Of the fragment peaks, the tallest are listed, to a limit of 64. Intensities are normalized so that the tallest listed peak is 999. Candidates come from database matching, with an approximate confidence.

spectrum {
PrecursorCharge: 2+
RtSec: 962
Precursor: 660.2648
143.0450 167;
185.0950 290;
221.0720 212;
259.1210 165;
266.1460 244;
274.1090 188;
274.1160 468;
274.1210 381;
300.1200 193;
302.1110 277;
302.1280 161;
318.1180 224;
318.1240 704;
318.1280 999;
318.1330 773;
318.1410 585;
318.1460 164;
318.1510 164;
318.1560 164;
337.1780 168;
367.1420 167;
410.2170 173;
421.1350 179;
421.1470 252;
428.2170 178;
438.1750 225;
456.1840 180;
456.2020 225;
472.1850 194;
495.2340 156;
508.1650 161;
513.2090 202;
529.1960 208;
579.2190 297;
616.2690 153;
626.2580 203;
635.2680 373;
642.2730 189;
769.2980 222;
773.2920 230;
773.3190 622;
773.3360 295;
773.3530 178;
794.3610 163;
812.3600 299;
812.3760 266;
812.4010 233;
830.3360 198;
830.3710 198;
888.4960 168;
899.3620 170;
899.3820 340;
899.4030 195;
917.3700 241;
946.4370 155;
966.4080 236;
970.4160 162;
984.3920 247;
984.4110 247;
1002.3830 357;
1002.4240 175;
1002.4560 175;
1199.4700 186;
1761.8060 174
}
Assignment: DWTSGPPASCPSD
Estimated confidence: 0.99
Formula: C55H78N14O22S | Monoisotopic mass: 1318.5136 Da | Cleavages seen: 8 of 12 | From protein: Leukocyte surface antigen CD53 (CD53, P19397) | Protein positions: 152-164 | Measured neutral mass: 1318.515 Da | Order not fixed by the main ion series: D1-W2, P11-D13
Matched peaks:
318.1280	y3
773.3190	y8
274.1210	a2
1002.3830	b10
899.3820	b9
812.3600	b8
579.2190	y6
302.1110	b2
984.3920	b10-H2O
266.1460	internal PPA
917.3700	y10
529.1960	b5-H2O
626.2580	b6-H2O
830.3360	y9
472.1850	b4-H2O
300.1200	y3-H2O
421.1350	y4
899.3620	y10-H2O
794.3610	b8-H2O
508.1650	y5

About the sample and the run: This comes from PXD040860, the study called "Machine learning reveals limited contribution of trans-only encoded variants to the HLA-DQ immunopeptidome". The biological material was derived from Homo sapiens. Recorded for this sample: run type: fraction series; strain: IHW09090; material: HLA-homozygous B lymphoblastoid cells; medium: RPMI with 15% fetal bovine serum and sodium pyruvate; extract: HLA-DQ-bound peptides (SPVL3 antibody affinity eluate); fraction: RP-HPLC fraction 18. No protease digestion was performed before the peptides were measured. Run on TripleTOF 5600.